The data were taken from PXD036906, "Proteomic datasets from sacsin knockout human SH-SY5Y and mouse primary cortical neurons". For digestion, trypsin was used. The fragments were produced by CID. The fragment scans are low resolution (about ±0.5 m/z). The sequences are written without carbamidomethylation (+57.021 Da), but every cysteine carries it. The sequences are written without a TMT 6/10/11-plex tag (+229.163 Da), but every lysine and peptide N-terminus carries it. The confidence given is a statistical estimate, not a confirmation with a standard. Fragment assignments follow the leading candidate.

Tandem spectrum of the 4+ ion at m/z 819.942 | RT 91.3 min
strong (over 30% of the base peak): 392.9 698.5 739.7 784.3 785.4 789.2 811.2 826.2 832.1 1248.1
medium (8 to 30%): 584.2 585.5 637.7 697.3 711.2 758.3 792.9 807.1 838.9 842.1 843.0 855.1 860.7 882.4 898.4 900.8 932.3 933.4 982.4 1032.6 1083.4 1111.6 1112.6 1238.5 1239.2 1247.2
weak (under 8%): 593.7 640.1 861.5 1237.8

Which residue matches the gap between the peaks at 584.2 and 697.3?
For a gap of 113.1, the match is leucine or isoleucine (L/I), with residue mass 113.1.

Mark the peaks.
m/z 593.7: y10^2+
m/z 739.7: y13^2+ +GFS
m/z 789.2: y14^2+ +V
m/z 882.4: y16^2+ +SV
m/z 932.3: y17^2+ +T
m/z 982.4: y18^2+ +V
m/z 1032.6: y19^2+ +T
m/z 1083.4: y20^2+ +T
m/z 1111.6: y21^2+ +G
m/z 1247.2: y24^2+ +PSS
m/z 832.1: y24^3+
m/z 860.7: y25^3+ +S
m/z 898.4: y26^3+ +I
m/z 584.2: b3 +LLQ
m/z 697.3: b4 +I
m/z 784.3: b5 +S
m/z 392.9: b5^2+
m/z 1112.6: b9
m/z 900.8: b16^2+
m/z 1237.8: y24-H2O^2+
m/z 785.4: b5 isotope

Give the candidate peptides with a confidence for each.
LLQISPSSGTTVTSVVGFSCDGLRPEAIR
Confidence: confident
Could also be: nothing close

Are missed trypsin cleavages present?
None.

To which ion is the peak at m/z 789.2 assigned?
m/z 789.2, ion y14^2+, the last 14 residues (VGFSCDGLRPEAIR), charge 2+.

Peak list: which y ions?
y10, y13, y14, y16, y17, y18, y19, y20, y21, y24, y25 and y26.

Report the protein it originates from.
Mitogen-activated protein kinase kinase kinase kinase 4 (Map4k4, P97820), residues 858 to 886 (other genes whose proteins hold it: 1).